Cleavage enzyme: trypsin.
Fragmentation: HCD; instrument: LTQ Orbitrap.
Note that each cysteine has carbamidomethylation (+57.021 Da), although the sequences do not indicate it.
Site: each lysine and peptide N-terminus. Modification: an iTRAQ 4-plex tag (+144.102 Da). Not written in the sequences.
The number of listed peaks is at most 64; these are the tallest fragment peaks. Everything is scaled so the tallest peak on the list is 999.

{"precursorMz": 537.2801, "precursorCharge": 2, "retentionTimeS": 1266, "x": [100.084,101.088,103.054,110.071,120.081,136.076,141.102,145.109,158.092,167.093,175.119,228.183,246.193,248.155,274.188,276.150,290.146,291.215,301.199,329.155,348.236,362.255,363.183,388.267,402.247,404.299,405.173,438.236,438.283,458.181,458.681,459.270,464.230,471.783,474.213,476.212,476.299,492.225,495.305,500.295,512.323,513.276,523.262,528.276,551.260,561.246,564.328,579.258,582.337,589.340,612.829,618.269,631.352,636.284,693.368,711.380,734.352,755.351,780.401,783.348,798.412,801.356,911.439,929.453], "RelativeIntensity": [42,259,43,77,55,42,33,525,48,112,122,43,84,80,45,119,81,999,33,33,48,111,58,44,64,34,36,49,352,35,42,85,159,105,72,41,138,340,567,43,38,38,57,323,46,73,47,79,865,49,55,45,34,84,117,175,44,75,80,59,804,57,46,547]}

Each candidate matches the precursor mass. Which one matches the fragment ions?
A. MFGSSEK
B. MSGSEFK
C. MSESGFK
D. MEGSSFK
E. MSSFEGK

The peptide is MSESGFK (C).

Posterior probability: 0.99
Identified fragments: y_1 +K 291.215 | y_2 +F 438.283 | y_3 +G 495.305 | y_4 +S 582.337 | y_5 +E 711.380 | y_6 +S 798.412 | b_1 +M 276.150 | b_2 +S 363.183 | b_3 +E 492.225 | b_4 +S 579.258 | b_5 +G 636.284 | b_6 +F 783.348 | y_1-17 274.188 | y_4-18 564.328 | y_5-18 693.368 | y_6-18 780.401 | b_3-18 474.213 | b_4-18 561.246 | b_5-18 618.269 | a_1 248.155 | a_3 464.230 | a_4 551.260 | a_6 755.351 | precursor-18^2 528.276 | F immonium 120.081 | cleaved tag 145.109